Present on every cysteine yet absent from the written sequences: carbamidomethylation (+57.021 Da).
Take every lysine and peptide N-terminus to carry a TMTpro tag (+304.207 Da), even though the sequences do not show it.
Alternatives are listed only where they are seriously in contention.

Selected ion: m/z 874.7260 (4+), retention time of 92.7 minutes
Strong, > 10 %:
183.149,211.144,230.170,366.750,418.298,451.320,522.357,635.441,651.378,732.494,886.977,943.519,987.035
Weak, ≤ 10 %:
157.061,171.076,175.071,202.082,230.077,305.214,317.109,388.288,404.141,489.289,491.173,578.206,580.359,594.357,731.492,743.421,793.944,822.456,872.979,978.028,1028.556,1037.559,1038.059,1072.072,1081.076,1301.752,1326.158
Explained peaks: 451.320 (y1 +K); 522.357 (y2 +A); 635.441 (y3 +I); 732.494 (y4 +P); 366.750 (y4^2); 418.298 (b1 +L); 489.289 (b6^2); 594.357 (b8^2 +PI); 1301.752 (b9 +N); 651.378 (b9^2); 743.421 (b11^2 +PS); 793.944 (b12^2 +T); 822.456 (b13^2 +G); 886.977 (b14^2 +E); 943.519 (b15^2 +L); 987.035 (b16^2 +S); 1037.559 (b17^2 +T); 1081.076 (b18^2 +S); 1326.158 (b23^2); 978.028 (b16-18^2); 1028.556 (b17-18^2); 1072.072 (b18-18^2); 157.061 (internal-SS-18); 175.071 (internal-SS); 183.149 (internal-PI-28); 202.082 (internal-SN); 211.144 (internal-PI); 230.077 (internal-ND); 317.109 (internal-SND); 404.141 (internal-SSND); 305.214 (whole tag); 1038.059 (b17^2 M+1)
Best candidate: LTSTNRPINPSTGELSTSSSSNDIPIAK
Match confidence: confident
Other possibilities: -
Mods: only the fixed ones
Formula: C136[13C]14H253N37[15N]4O53
Monoisotopic mass: 3494.8714 Da
Error: +1.0 ppm
Bonds covered: 17 of 27
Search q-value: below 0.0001
Residues whose order the peaks leave open: T2-R6, P7-I8, P10-S11, S19-D23

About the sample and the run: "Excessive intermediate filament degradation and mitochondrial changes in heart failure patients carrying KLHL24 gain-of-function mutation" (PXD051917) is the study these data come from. Sample species: Homo sapiens. The protease used was trypsin. Mass spectrometer: Orbitrap Exploris 480. Fragmentation method: HCD.